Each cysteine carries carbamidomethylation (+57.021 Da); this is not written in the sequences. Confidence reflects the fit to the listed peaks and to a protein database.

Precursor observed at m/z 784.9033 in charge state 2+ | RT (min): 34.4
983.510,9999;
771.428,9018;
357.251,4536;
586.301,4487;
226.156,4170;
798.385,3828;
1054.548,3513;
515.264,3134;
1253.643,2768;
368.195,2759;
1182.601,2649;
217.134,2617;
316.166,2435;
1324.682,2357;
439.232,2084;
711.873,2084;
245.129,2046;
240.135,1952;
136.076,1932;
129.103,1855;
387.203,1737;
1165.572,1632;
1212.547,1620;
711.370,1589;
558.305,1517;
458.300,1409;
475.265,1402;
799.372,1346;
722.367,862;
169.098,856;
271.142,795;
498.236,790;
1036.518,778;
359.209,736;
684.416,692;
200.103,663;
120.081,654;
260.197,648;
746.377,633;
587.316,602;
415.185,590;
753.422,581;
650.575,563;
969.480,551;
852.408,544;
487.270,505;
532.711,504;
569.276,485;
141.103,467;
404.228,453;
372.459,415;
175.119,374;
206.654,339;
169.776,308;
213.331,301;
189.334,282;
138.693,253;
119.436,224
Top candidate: FPAAQAPDPSETPKI
Chance of being right: 99%
PTMs: none | Molecular formula: C71H109N17O23 | Theoretical neutral mass: 1567.7882 Da | Error: +2.4 ppm | Intensity explained: 85% | Organism: Homo sapiens | Precursor neutral mass: 1567.792 Da | Order not shown by the fragments: P7-D8, P9-E11, K14-I15
Ions assigned: 260.197 -> y(2) +KI; 357.251 -> y(3) +P; 458.300 -> y(4) +T; 771.428 -> y(7) +PSE; 983.510 -> y(9) +PD; 1054.548 -> y(10) +A; 1182.601 -> y(11) +Q; 1253.643 -> y(12) +A; 1324.682 -> y(13) +A; 711.370 -> y(14)++ +P; 245.129 -> b(2) +FP; 316.166 -> b(3) +A; 387.203 -> b(4) +A; 515.264 -> b(5) +Q; 586.301 -> b(6) +A; 798.385 -> b(8) +PD; 1212.547 -> b(12); 753.422 -> y(7)-H2O; 1165.572 -> y(11)-NH3; 498.236 -> b(5)-NH3; 569.276 -> b(6)-NH3; 217.134 -> a(2); 359.209 -> a(4); 487.270 -> a(5); 558.305 -> a(6); 141.103 -> int. PA-CO; 169.098 -> int. PA; 200.103 -> int. AQ; 226.156 -> int. PK; 240.135 -> int. PAA; 271.142 -> int. AAQ; 368.195 -> int. PAAQ; 415.185 -> int. PSET; 439.232 -> int. PAAQA; 120.081 -> F immonium; 711.873 -> y(14)++ isotope

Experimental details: The specimen is from Homo sapiens. These are HCD spectra.